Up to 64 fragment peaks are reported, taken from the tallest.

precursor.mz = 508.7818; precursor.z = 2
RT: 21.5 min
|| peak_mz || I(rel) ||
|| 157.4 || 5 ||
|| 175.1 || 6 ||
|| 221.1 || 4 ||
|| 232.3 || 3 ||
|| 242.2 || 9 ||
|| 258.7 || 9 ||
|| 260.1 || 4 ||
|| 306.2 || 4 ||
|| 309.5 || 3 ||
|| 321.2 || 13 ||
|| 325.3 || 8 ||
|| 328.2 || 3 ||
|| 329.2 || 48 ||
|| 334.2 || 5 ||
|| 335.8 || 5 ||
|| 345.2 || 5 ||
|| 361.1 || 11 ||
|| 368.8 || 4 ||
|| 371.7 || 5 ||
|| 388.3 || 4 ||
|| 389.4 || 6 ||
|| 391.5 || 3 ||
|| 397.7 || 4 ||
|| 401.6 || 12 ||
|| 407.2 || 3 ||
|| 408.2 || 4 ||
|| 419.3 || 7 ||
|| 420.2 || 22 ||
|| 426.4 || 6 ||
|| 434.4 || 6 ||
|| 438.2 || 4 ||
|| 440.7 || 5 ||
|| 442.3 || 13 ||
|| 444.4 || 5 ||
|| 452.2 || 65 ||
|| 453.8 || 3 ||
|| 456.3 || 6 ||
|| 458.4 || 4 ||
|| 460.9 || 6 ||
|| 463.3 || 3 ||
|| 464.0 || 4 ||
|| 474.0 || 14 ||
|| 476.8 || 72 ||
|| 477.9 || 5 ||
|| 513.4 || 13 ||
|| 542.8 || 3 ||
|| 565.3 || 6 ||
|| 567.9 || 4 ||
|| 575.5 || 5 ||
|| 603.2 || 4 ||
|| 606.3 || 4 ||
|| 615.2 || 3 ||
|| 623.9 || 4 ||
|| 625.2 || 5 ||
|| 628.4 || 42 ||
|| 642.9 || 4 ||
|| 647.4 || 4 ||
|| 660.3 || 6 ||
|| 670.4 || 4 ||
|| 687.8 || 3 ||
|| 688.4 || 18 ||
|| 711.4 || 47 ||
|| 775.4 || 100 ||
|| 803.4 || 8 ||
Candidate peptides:
#1 IKM[Oxidation]DALPGR (prob. 0.95)
Modified residues: oxidation on M3; Chemical formula: C43H77N13O13S; Intensity explained: 46%; Cleavages seen: 8 of 8; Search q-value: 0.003; Protein match: cytochrome-c oxidase (coxB, Q1CZF2); Location: 156-164; Observed mass: 1015.549 Da; Order not shown by the fragments: none
Fragment ions: y7 775.4 | y8²⁺ 452.2 | y3 329.2 | y6 628.4 | b6 688.4 | y5 513.4 | y4 442.3 | a3 361.1 | b2 242.2 | y1 175.1 | b3 389.4 | b6-H2O 670.4 | y2 232.3

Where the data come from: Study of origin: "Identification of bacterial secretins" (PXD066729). The sample: organism: Myxococcus xanthus; strain: DK1622; material: cell envelope. Cleavage enzyme: trypsin. Instrument and fragmentation method: LTQ Orbitrap Elite, CID. MS2 resolution: low (0.5 m/z tolerance).